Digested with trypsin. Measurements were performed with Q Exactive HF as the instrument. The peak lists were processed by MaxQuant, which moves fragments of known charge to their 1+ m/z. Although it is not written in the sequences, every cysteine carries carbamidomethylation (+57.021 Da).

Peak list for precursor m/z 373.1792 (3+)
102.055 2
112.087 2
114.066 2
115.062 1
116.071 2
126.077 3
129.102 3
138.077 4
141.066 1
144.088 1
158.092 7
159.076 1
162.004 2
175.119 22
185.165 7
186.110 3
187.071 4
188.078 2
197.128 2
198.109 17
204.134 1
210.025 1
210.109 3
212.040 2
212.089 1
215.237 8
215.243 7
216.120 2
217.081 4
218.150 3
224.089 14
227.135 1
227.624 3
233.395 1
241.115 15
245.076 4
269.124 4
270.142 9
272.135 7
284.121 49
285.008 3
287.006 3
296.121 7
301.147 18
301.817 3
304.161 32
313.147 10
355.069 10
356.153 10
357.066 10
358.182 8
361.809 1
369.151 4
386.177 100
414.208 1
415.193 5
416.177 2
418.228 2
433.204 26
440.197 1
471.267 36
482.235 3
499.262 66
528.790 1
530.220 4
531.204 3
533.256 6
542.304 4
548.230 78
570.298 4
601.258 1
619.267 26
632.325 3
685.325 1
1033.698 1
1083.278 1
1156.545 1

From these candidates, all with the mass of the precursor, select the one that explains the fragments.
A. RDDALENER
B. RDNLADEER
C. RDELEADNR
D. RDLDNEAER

(B)
Matching b and y ions: 3 for A, 10 for B, 3 for C and 3 for D.

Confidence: 0.99
Annotation: 175.119 = y1 | 304.161 = y2 | 433.204 = y3 | 548.230 = y4 | 619.267 = y5 | 272.135 = b2 | 386.177 = b3 | 499.262 = b4 | 570.298 = b5 | 685.325 = b6 | 158.092 = y1-NH3 | 415.193 = y3-H2O | 416.177 = y3-NH3 | 530.220 = y4-H2O | 531.204 = y4-NH3 | 601.258 = y5-H2O | 369.151 = b3-NH3 | 482.235 = b4-NH3 | 358.182 = a3 | 471.267 = a4 | 542.304 = a5 | 159.076 = internal AD-CO | 187.071 = internal AD | 217.081 = internal DE-CO | 245.076 = internal DE | 102.055 = immonium E | 112.087 = immonium R-NH3